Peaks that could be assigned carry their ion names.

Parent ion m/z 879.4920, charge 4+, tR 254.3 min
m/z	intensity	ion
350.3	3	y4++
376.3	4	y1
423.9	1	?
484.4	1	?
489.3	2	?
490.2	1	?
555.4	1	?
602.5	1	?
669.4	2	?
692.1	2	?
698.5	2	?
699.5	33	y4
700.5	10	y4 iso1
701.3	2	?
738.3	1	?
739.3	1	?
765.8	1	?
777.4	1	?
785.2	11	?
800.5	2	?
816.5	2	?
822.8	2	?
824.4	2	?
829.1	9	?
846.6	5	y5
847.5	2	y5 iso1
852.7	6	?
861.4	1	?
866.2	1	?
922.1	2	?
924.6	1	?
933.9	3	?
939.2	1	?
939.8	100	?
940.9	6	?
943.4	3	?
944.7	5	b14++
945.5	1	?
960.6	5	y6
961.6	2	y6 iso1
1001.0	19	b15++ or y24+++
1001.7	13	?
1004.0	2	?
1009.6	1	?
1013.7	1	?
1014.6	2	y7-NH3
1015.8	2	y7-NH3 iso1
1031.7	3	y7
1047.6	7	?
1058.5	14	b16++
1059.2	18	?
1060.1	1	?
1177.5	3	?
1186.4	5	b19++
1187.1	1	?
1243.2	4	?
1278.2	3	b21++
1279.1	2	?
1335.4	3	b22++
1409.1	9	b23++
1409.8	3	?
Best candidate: [TMT6plex]-ADVYLVQVLYHVEELDPSALANFPLLK[TMT6plex] - 0.99
Chemical formula: C160[13C]8H262N34[15N]2O45; Mass error: -4.0 ppm; Protein match: Glutathione S-transferase alpha-3 (Gsta3, P04904); Protein positions: 156-182; Observed mass: 3513.939 Da

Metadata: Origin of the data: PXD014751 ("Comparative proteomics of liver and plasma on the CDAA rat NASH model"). The sample comes from Rattus norvegicus. Experimental condition: strain: Han Wistar (RjHan:WI); time: 12 weeks on diet; diet: CDAA and CSAA animals mixed in one TMT plex. Proteolysis was carried out with trypsin. Fragmentation by CID; spectra measured on Orbitrap Fusion Lumos. Fragment tolerance: 0.5 m/z.